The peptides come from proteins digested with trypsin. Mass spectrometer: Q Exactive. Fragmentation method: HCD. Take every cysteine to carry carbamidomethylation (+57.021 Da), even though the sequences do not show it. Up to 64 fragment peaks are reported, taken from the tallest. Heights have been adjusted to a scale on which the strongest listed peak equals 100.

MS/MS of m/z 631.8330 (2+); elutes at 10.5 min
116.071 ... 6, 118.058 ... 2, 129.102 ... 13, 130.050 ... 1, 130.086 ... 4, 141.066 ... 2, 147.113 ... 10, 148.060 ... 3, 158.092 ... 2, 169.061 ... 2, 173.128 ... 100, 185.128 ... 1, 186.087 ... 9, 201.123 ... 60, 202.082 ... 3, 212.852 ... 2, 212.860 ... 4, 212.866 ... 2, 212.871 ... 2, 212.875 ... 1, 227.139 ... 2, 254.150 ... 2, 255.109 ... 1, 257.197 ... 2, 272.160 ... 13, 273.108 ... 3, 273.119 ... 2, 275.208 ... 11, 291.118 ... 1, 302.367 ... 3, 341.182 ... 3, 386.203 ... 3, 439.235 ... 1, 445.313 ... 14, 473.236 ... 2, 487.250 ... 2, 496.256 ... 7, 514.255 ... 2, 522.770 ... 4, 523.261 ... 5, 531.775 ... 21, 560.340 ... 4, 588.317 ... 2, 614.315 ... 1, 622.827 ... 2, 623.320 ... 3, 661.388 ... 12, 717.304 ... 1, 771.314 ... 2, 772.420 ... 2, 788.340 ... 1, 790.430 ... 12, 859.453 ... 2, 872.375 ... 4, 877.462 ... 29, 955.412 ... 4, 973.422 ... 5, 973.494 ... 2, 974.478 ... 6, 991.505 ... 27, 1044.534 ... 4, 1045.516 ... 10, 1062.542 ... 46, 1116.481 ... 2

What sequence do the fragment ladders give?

Precursor at m/z 631.8330 and 2+, hence neutral mass 1261.651 Da.

y series | from C-terminus | start H2O + H+ (19.018):
y1 147.113: +128.095 = K
y2 275.208: +128.095 = K
y4 445.313: +170.105 = a gap that may be A + V, or G + L/I (this step gives no order)
y5 560.340: +115.027 = D
y6 661.388: +101.048 = T
y7 790.430: +129.042 = E
y8 877.462: +87.032 = S
y9 991.505: +114.043 = N
y10 1062.542: +71.037 = A
Going from the last y ion to the whole peptide (MH+): 200.12 = a gap that may be L/I + S, or T + V (this step gives no order)

Stepping through the b ions from the N-terminus, beginning from a proton (1.007):
b2 201.123: +200.116 = a gap that may be L/I + S, or T + V (this step gives no order)
b3 272.160: +71.037 = A
b4 386.203: +114.043 = N
b5 473.236: +87.033 = S

Result: [gap 200.116]ANSETD[gap 170.105]KK, incomplete where a mass is shown.

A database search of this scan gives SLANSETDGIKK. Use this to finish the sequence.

Gap 200.116 -> SL (200.116)
Gap 170.105 -> GI (170.106)
The whole peptide comes to 1261.651 Da, against 1261.651 measured.

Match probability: 99%
Fragment annotation: 129.102 y1-H2O+ | 130.086 y1-NH3+ | 147.113 y1+ | 158.092 internal AN-CO | 173.128 a2+ | 185.128 internal LA | 186.087 internal AN | 201.123 b2+ | 202.082 internal NS | 254.150 b3-H2O+ | 255.109 internal ANS-H2O | 257.197 y2-H2O+ | 272.160 b3+ | 273.119 internal ANS | 275.208 y2+ | 386.203 b4+ | 439.235 y8++ | 445.313 y4+ | 473.236 b5+ | 487.250 y9-H2O++ | 496.256 y9++ | 522.770 y10-H2O++ | 523.261 y10-NH3++ | 531.775 y10++ | 560.340 y5+ | 588.317 y11++ | 622.827 parent-H2O++ | 623.320 parent-NH3++ | 661.388 y6+ | 772.420 y7-H2O+ | 790.430 y7+ | 859.453 y8-H2O+ | 877.462 y8+ | 973.494 y9-H2O+ | 974.478 y9-NH3+ | 991.505 y9+ | 1044.534 y10-H2O+ | 1045.516 y10-NH3+ | 1062.542 y10+